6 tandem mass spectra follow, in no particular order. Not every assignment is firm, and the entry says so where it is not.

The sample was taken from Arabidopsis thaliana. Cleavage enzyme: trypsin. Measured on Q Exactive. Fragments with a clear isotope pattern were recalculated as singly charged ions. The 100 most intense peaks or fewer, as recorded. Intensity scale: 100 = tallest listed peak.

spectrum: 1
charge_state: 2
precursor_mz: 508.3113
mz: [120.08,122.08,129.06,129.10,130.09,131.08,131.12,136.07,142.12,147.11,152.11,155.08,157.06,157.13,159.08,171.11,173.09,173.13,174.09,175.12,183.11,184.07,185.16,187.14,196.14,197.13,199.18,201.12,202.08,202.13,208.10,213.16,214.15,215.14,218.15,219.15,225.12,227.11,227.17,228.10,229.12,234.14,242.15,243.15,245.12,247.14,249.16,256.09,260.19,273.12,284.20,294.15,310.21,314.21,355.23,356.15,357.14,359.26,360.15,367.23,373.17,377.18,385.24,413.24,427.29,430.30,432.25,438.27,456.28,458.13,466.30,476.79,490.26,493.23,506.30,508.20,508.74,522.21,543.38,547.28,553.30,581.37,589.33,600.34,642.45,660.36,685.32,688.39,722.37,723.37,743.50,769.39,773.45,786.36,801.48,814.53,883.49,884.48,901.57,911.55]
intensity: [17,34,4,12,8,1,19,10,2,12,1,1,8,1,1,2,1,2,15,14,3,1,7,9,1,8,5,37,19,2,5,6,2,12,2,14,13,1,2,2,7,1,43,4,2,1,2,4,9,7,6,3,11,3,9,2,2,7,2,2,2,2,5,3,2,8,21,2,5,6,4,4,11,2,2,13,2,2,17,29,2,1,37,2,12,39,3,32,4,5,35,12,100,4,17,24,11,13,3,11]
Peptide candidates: {"NSATVLAVLK": "99%"}
Modified residues: none | Backbone bonds with an ion: 9 of 9 | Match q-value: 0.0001 | Measured neutral mass: 1014.608 Da
Fragment assignments:
743.50,y7
814.53,y8
202.08,b2
543.38,y5
174.09,a2
147.11,y1
642.45,y6
129.10,y1-H2O
260.19,y2
430.30,y4
130.09,y1-NH3
359.26,y3
273.12,b3
256.09,b3-NH3
901.57,y9
245.12,a3
356.15,b4-H2O
357.14,b4-NH3
184.07,b2-H2O

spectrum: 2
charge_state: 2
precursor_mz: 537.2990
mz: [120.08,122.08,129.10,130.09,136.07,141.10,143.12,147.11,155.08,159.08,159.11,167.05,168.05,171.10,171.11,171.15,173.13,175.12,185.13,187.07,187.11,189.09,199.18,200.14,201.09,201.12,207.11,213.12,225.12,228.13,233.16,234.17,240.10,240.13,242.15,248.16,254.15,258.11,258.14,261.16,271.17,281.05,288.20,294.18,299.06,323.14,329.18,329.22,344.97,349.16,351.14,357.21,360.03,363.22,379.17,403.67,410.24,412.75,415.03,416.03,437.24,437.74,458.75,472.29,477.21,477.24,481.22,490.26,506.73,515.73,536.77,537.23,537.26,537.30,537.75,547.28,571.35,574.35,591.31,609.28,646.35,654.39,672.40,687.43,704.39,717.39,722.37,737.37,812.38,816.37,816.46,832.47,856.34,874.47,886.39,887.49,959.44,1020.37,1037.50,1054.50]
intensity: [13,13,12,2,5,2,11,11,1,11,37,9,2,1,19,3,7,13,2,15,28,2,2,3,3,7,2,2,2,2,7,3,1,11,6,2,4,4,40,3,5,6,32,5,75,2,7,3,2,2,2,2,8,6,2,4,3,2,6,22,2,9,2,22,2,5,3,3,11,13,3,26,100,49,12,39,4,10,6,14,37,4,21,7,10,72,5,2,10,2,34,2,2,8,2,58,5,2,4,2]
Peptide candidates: {"SVAVAVGSDLR": "99%"}
Modified residues: none | Backbone bonds with an ion: 8 of 10 | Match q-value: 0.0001 | Measured neutral mass: 1072.583 Da
Fragment assignments:
717.39,y7
887.49,y9
537.30,parent²⁺
258.14,b3
547.28,y5
159.11,a2
646.35,y6
816.46,y8
288.20,y2
187.11,b2
171.11,int VA
175.12,y1
143.12,int VA-CO
240.13,b3-H2O
242.15,int AVA
271.17,y2-NH3
410.24,b5-H2O
490.26,y4
329.22,a4
357.21,b4
228.13,int AVG

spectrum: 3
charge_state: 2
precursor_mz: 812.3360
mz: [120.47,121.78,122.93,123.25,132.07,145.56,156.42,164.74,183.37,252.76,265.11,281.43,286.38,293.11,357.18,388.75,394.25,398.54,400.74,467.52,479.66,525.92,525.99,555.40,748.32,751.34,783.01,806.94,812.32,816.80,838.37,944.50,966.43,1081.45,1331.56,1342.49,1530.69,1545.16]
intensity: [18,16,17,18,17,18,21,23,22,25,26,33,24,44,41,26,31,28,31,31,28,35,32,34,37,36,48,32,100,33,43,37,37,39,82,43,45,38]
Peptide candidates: {"YESYDQSGGNGYQR": "90%"}
Modified residues: none | Backbone bonds with an ion: 5 of 13 | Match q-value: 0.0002 | Measured neutral mass: 1622.657 Da
Fragment assignments:
293.11,b2
838.37,y8
1081.45,y10
966.43,y9
751.34,y7
265.11,a2

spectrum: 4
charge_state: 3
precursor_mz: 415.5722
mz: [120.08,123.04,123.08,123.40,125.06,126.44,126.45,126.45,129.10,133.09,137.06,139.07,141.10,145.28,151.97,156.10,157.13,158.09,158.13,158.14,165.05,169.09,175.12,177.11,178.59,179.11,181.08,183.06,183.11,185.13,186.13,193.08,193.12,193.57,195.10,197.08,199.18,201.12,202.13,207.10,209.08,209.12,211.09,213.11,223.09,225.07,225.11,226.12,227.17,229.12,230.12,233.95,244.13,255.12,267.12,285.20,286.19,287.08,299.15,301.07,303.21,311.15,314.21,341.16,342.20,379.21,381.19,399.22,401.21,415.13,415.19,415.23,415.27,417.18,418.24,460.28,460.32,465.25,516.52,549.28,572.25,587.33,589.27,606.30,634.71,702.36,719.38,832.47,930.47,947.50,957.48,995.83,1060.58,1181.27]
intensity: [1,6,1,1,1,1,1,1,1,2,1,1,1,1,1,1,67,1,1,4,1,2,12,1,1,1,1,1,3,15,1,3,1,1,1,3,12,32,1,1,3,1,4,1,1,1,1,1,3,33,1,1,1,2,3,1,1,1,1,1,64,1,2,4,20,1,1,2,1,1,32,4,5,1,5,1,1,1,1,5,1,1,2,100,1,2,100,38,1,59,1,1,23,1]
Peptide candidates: {"AIIDILGMDKR": "99%"}
Modified residues: none | Backbone bonds with an ion: 10 of 10 | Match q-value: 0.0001 | Measured neutral mass: 1243.695 Da
Fragment assignments:
606.30,y5
719.38,y6
157.13,a2
303.21,y2
947.50,y8
832.47,y7
229.12,int ID
201.12,int ID-CO
1060.58,y9
342.20,int IID
185.13,b2
175.12,y1
199.18,int II-CO
549.28,y4
418.24,y3
158.14,a2 M+1
227.17,int II
589.27,y5-NH3
702.36,y6-NH3
399.22,int DILG
417.18,int LGMD
286.19,y2-NH3
465.25,y8-H2O²⁺
587.33,y10²⁺
230.12,int ID M+1
285.20,y2-H2O
244.13,int DK
202.13,int ID-CO M+1
930.47,y8-NH3
158.09,y1-NH3
401.21,y3-NH3
186.13,b2 M+1

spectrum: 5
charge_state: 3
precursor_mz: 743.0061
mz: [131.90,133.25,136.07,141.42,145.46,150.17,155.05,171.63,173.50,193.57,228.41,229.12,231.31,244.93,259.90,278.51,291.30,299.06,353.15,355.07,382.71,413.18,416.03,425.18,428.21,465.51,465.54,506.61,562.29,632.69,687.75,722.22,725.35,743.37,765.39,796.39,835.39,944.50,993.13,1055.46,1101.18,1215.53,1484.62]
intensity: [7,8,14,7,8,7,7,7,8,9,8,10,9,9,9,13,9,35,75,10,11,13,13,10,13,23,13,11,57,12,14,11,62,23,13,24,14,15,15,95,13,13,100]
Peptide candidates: {"SGPPYSNGAANGVGDSAYGAASTR": "60%", "something else": "40%"}
Measured neutral mass: 2225.996 Da
Fragment assignments:
1484.62,b17-H2O
1055.46,y11
725.35,y7
562.29,y6
796.39,y8
136.07,imm. Y

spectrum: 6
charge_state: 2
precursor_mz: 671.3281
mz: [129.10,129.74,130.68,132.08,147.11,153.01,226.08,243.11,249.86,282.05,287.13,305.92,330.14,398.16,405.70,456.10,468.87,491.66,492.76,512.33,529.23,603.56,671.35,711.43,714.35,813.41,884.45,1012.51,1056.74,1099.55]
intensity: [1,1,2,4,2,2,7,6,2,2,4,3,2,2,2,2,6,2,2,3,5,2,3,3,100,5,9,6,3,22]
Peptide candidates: {"NQSQAVPGSSNPR": "90%"}
Modified residues: none | Backbone bonds with an ion: 5 of 12 | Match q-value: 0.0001 | Measured neutral mass: 1340.642 Da
Fragment assignments:
714.35,y7
1099.55,y11
884.45,y9
226.08,b2-NH3
243.11,b2
1012.51,y10
813.41,y8
529.23,b5
287.13,int SQA
330.14,b3